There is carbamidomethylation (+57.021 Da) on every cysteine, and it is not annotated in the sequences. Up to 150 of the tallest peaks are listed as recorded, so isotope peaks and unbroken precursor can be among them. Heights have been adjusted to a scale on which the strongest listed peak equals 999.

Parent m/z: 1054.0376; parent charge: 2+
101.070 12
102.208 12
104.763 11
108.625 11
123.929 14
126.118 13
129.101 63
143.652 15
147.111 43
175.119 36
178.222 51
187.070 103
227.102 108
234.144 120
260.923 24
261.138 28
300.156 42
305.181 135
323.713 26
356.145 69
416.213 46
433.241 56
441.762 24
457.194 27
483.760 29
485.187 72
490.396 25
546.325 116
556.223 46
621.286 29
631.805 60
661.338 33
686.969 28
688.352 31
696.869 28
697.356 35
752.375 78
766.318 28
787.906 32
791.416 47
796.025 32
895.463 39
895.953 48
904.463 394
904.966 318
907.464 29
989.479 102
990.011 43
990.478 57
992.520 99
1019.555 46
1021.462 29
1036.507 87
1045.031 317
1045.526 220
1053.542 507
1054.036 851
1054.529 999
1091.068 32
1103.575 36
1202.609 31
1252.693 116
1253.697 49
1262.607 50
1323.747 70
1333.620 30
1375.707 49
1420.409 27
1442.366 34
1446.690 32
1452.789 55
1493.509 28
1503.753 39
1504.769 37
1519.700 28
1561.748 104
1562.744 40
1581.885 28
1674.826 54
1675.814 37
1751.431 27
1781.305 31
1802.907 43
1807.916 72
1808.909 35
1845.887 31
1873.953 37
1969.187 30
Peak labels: 101.070 = immonium Q, 129.101 = y1-H2O, 147.111 = y1, 187.070 = b2, 227.102 = int. PE, 234.144 = y2, 300.156 = b3, 305.181 = y3, 356.145 = int. PEE, 416.213 = y4-NH3, 433.241 = y4, 485.187 = int. PEEE, 546.325 = y5, 556.223 = int. PEEEA, 766.318 = b7-H2O, 791.416 = y14^2, 895.463 = y16-H2O^2, 895.953 = y16-NH3^2, 904.463 = y16^2, 904.966 = y16^2+i, 1045.031 = precursor-H2O^2, 1045.526 = precursor-H2O^2+i, 1054.036 = precursor^2, 1054.529 = precursor^2+i, 1252.693 = y11, 1253.697 = y11+i, 1323.747 = y12, 1333.620 = b12, 1452.789 = y13, 1561.748 = b14, 1562.744 = b14+i, 1674.826 = b15, 1802.907 = b16, 1807.916 = y16, 1808.909 = y16+i, 1873.953 = b17
Possible identities:
1. EGLPEEEAPRPQLDLQASK 0.99
PTMs: none; Calculated mass: 2106.0593 Da; Explained intensity: 68%; Cleavages seen: 12 of 18; Measured neutral mass: 2106.061 Da; Residues the ladder does not order: E1-G2, P4-E5, P9-Q12, L13-D14

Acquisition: The sample: run type: standard. The spectra were recorded with HCD fragmentation. No biological sample was used; the peptides were synthesised.